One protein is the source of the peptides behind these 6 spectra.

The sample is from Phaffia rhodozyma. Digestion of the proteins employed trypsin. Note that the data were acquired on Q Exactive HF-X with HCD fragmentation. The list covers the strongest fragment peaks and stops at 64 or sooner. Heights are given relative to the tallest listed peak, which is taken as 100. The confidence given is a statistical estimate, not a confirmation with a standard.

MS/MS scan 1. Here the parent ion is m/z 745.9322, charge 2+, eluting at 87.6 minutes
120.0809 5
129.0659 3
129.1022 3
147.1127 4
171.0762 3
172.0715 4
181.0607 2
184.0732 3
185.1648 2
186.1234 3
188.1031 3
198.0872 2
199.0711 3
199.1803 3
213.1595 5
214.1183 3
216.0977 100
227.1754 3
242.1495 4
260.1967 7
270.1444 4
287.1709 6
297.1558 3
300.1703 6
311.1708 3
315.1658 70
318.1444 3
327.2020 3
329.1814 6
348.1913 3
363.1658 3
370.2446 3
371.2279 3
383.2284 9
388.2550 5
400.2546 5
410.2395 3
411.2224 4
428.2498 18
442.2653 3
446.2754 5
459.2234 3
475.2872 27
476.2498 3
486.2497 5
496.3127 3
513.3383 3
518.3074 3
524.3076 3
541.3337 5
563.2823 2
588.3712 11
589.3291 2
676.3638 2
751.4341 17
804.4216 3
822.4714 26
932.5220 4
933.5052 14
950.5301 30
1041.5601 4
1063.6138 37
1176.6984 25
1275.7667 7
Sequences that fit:
1) TNVLLQAYISQLK 0.99
Peak labels: 216.0977 (b2), 315.1658 (b3), 1063.6138 (y9), 950.5301 (y8), 475.2872 (y4), 822.4714 (y7), 1176.6984 (y10), 428.2498 (b4), 751.4341 (y6), 933.5052 (y8-NH3), 588.3712 (y5), 260.1967 (y2), 1275.7667 (y11), 287.1709 (a3), 329.1814 (internal ISQ), 400.2546 (a4), 213.1595 (internal VL), 541.3337 (b5), 388.2550 (y3), 147.1127 (y1), 932.5220 (y8-H2O), 411.2224 (b4-NH3), 242.1495 (internal LQ), 327.2020 (internal NVL), 129.1022 (y1-H2O), 476.2498 (internal LQAY), 524.3076 (b5-NH3), 371.2279 (y3-NH3), 188.1031 (a2), 214.1183 (internal NV), 410.2395 (b4-H2O), 348.1913 (internal AYI), 370.2446 (y3-H2O), 363.1658 (internal QAY), 297.1558 (b3-H2O), 227.1754 (internal LL), 199.0711 (b2-NH3), 311.1708 (internal ISQ-H2O), 513.3383 (a5), 442.2653 (internal ISQL), 186.1234 (internal NV-CO), 199.1803 (internal LL-CO), 185.1648 (internal VL-CO), 198.0872 (b2-H2O)

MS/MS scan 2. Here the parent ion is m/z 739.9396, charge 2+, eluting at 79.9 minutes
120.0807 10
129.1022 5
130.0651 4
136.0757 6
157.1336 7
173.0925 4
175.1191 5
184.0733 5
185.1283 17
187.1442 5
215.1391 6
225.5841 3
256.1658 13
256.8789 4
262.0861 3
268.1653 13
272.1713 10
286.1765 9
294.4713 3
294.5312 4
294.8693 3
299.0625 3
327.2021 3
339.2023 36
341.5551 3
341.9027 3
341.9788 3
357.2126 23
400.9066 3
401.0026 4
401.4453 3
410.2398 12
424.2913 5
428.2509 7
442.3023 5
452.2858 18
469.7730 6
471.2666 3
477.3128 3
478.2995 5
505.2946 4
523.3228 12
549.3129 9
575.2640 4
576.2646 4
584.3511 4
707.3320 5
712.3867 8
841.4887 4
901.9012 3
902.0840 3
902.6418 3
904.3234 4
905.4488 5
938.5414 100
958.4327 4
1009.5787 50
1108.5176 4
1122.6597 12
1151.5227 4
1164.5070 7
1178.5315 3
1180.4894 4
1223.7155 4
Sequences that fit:
1) ALATIAPGSLIAQPR 0.99
Peak labels: 938.5414 (y9), 1009.5787 (y10), 339.2023 (b4-H2O), 357.2126 (b4), 452.2858 (b5-H2O), 185.1283 (b2), 268.1653 (internal LAT-H2O), 256.1658 (b3), 1122.6597 (y11), 523.3228 (b6-H2O), 410.2398 (internal IAQP), 272.1713 (y2), 286.1765 (internal LAT), 157.1336 (a2), 215.1391 (internal TI), 469.7730 (y9++), 187.1442 (internal TI-CO), 175.1191 (y1), 584.3511 (y5), 841.4887 (y8), 173.0925 (internal AT), 1223.7155 (y12), 505.2946 (y10++), 471.2666 (y4)

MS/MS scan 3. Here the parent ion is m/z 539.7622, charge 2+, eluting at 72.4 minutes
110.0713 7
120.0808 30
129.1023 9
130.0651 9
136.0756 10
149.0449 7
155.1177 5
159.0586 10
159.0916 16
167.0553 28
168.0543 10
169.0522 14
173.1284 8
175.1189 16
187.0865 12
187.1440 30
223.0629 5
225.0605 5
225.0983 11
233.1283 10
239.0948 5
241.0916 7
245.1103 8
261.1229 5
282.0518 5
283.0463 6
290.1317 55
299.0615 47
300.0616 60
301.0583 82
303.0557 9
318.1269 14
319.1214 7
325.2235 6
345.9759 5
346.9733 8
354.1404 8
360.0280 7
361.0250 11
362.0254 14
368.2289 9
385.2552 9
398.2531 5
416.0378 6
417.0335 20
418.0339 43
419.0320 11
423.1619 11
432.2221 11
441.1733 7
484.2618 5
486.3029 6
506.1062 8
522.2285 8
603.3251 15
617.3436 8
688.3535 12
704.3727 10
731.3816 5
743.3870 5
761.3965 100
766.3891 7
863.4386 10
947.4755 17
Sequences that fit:
1) MWGSMTPLR 0.99
Peak labels: 761.3965 (y7), 290.1317 (a2), 947.4755 (y8), 175.1189 (y1), 159.0916 (imm W), 318.1269 (b2), 704.3727 (y6), 368.2289 (y3-NH3), 385.2552 (y3), 617.3436 (y5), 486.3029 (y4), 743.3870 (y7-H2O)

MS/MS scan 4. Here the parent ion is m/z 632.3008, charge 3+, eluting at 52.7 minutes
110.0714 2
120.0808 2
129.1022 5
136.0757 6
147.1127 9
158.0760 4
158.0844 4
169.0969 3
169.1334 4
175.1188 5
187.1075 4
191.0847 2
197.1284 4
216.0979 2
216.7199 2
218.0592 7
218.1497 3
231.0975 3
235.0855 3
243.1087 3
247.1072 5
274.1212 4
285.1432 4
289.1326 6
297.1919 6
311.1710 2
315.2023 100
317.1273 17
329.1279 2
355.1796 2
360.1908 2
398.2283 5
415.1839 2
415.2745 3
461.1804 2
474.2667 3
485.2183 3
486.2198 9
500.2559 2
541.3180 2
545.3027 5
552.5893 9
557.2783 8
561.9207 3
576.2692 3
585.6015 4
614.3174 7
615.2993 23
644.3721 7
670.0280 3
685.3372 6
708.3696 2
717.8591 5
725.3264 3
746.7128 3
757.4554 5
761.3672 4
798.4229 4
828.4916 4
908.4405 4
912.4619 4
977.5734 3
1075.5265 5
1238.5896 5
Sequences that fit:
1) MSQNPVYYNLQGTSHR 0.99
Peak labels: 557.2783 (y5), 685.3372 (y6), 136.0757 (imm Y), 717.8591 (y12++), 175.1188 (y1), 1238.5896 (y10), 1075.5265 (y9), 912.4619 (y8), 798.4229 (y7), 500.2559 (y4), 110.0714 (imm H), 329.1279 (b3-H2O), 191.0847 (a2), 461.1804 (b4)

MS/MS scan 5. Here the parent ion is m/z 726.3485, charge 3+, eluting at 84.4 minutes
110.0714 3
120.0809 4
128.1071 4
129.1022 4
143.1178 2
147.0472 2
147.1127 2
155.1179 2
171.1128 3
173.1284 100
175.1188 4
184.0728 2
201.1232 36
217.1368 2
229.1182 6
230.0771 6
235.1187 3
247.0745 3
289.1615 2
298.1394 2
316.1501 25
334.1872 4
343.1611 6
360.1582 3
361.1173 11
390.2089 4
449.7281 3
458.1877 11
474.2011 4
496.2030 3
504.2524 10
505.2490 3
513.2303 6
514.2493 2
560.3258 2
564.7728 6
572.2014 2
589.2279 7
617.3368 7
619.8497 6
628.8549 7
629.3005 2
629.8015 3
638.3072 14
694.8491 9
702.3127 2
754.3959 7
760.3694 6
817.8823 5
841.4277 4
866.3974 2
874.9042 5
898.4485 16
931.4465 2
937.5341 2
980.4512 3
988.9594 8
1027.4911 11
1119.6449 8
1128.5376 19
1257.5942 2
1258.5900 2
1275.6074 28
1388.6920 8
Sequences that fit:
1) TVDLNDMIFTEGSHLNTNR 0.99
Peak labels: 173.1284 (a2), 201.1232 (b2), 1275.6074 (y11), 316.1501 (b3), 1128.5376 (y10), 898.4485 (y8), 638.3072 (y11++), 361.1173 (internal NDM), 458.1877 (internal DLND), 1027.4911 (y9), 504.2524 (y4), 694.8491 (y12++), 1388.6920 (y12), 988.9594 (y17++), 754.3959 (y6), 617.3368 (y5), 230.0771 (internal ND), 343.1611 (internal DLN), 229.1182 (internal DL), 760.3694 (y13++), 564.7728 (y10++), 874.9042 (y15++), 817.8823 (y14++), 175.1188 (y1), 474.2011 (internal LNDM), 841.4277 (y7), 390.2089 (y3), 120.0809 (imm F), 110.0714 (imm H), 360.1582 (internal DMI), 247.0745 (internal DM), 980.4512 (y17-NH3++), 505.2490 (y9-H2O++), 629.8015 (y11-H2O++ isotope), 449.7281 (y8++), 514.2493 (y9++), 1258.5900 (y11-NH3), 289.1615 (y2), 298.1394 (b3-H2O), 629.3005 (y11-H2O++), 931.4465 (y16++), 1257.5942 (y11-H2O), 866.3974 (y15-NH3++)

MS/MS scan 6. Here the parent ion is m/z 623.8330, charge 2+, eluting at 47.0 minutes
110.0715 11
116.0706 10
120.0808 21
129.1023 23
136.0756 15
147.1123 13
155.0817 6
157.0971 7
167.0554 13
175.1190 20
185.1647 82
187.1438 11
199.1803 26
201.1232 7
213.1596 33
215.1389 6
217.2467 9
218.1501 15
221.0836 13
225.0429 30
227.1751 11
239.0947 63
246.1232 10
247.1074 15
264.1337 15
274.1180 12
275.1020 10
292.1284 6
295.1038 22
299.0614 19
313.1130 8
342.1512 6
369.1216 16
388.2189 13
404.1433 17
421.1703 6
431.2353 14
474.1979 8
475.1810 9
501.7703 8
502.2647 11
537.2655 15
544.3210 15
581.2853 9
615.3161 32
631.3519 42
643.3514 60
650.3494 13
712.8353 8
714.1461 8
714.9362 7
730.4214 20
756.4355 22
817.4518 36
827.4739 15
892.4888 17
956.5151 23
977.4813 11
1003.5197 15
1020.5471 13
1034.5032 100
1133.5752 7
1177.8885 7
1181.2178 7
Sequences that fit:
1) IVGC[Carbamidomethyl]SVSLANAR 0.99
Peak labels: 1034.5032 (y10), 185.1647 (a2), 631.3519 (y6), 817.4518 (y8), 213.1596 (b2), 615.3161 (precursor-NH3++), 730.4214 (y7), 175.1190 (y1), 544.3210 (y5), 431.2353 (y4), 977.4813 (y9), 1133.5752 (y11)

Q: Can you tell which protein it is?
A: RNA helicase (A0A0F7SVN7).